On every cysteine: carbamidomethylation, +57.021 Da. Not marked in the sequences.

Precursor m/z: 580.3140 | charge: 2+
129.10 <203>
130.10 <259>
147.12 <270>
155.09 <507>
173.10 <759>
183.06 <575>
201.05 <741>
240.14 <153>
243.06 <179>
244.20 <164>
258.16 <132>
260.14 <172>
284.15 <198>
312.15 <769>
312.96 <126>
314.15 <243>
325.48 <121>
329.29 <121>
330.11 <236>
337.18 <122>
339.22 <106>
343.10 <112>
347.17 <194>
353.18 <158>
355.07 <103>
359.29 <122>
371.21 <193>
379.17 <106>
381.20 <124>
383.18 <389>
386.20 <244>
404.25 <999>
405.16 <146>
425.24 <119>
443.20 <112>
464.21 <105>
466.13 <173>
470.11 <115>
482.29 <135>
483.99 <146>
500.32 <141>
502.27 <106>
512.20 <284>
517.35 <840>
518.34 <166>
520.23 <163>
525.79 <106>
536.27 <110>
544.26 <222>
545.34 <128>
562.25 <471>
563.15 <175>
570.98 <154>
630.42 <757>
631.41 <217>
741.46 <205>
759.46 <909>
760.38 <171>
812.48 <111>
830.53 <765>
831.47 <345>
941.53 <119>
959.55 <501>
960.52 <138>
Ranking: {"EAEAELIGSLK": "very high"}
Modifications: none
Bond coverage: 9 of 10
Fragment assignments:
129.10 y1-H2O
130.10 y1-NH3
147.12 y1
173.10 a2
183.06 b2-H2O
201.05 b2
260.14 y2
312.15 b3-H2O
330.11 b3
347.17 y3
383.18 b4-H2O
386.20 y4-H2O
404.25 y4
405.16 y4 M+1
500.32 y5-NH3
512.20 b5-H2O
517.35 y5
518.34 y5 M+1
630.42 y6
631.41 y6 M+1
741.46 y7-H2O
759.46 y7
760.38 y7 M+1
812.48 y8-H2O
830.53 y8
831.47 y8 M+1
941.53 y9-H2O
959.55 y9
960.52 y9 M+1

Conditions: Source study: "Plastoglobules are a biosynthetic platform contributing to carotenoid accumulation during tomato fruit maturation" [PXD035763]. The specimen is from Solanum lycopersicum. The sample: strain: Micro-Tom; material: fruit plastoglobules. The enzyme used for digestion was trypsin. Mass spectrometer used: Orbitrap Exploris 480. MS2 resolution: low (0.5 m/z tolerance).